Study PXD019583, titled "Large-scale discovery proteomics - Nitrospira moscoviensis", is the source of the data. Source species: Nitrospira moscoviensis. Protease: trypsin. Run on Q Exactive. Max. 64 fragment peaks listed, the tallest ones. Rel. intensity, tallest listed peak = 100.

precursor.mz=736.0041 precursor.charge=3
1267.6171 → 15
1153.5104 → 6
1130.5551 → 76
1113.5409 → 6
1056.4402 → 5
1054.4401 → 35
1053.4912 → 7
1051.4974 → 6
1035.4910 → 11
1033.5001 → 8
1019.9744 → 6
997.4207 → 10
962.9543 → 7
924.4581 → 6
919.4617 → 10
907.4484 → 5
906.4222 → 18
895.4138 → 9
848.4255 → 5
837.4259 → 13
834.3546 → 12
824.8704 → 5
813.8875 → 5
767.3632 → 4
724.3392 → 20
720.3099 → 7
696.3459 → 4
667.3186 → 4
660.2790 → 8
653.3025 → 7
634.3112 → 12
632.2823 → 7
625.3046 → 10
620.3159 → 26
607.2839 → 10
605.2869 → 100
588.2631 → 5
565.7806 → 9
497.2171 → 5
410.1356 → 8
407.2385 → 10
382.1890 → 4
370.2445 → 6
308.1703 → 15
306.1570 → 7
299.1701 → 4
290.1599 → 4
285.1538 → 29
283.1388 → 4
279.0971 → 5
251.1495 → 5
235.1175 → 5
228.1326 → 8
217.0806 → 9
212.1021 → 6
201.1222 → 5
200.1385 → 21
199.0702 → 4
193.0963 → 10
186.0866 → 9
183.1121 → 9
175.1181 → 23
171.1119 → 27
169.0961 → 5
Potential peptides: {"GLHVMDALSEVGYNDPAMMR": 0.99}
PTMs: none
Molecular formula: C93H148N26O30S3
Error: -5.1 ppm
Intensity explained: 48%
Bond coverage: 15 of 19
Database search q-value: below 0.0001
Taxon: Nitrospira moscoviensis
Order not shown by the fragments: G1-L2, M5-D6, P16-M18
Peak assignments:
1267.6171 → 15 n/a
1153.5104 → 6 y10
1130.5551 → 76 n/a
1113.5409 → 6 n/a
1056.4402 → 5 n/a
1054.4401 → 35 y9
1053.4912 → 7 b10
1051.4974 → 6 n/a
1035.4910 → 11 b10-H2O
1033.5001 → 8 n/a
1019.9744 → 6 n/a
997.4207 → 10 y8
962.9543 → 7 n/a
924.4581 → 6 b9
919.4617 → 10 n/a
907.4484 → 5 n/a
906.4222 → 18 n/a
895.4138 → 9 n/a
848.4255 → 5 n/a
837.4259 → 13 b8
834.3546 → 12 y7
824.8704 → 5 n/a
813.8875 → 5 n/a
767.3632 → 4 n/a
724.3392 → 20 b7
720.3099 → 7 y6
696.3459 → 4 a7
667.3186 → 4 n/a
660.2790 → 8 n/a
653.3025 → 7 b6
634.3112 → 12 n/a
632.2823 → 7 n/a
625.3046 → 10 n/a
620.3159 → 26 n/a
607.2839 → 10 n/a
605.2869 → 100 y5
588.2631 → 5 y5-NH3
565.7806 → 9 n/a
497.2171 → 5 n/a
410.1356 → 8 n/a
407.2385 → 10 b4
382.1890 → 4 n/a
370.2445 → 6 n/a
308.1703 → 15 b3
306.1570 → 7 y2
299.1701 → 4 n/a
290.1599 → 4 b3-H2O
285.1538 → 29 n/a
283.1388 → 4 n/a
279.0971 → 5 n/a
251.1495 → 5 int(LH)
235.1175 → 5 n/a
228.1326 → 8 n/a
217.0806 → 9 int(SE)
212.1021 → 6 n/a
201.1222 → 5 int(LS)
200.1385 → 21 n/a
199.0702 → 4 int(SE-H2O)
193.0963 → 10 n/a
186.0866 → 9 n/a
183.1121 → 9 int(LS-H2O)
175.1181 → 23 y1
171.1119 → 27 b2
169.0961 → 5 int(PA)
Looks chimeric with: VANLYDM[+15.9949]IHPNALDNMTVR, charge 3, m/z 735.02; its peaks: b3 at 285.1538, y5 at 620.3159, y7 at 848.4255, y8 at 919.4617, y9 at 1033.5001, y10 at 1130.5551, y11 at 1267.6171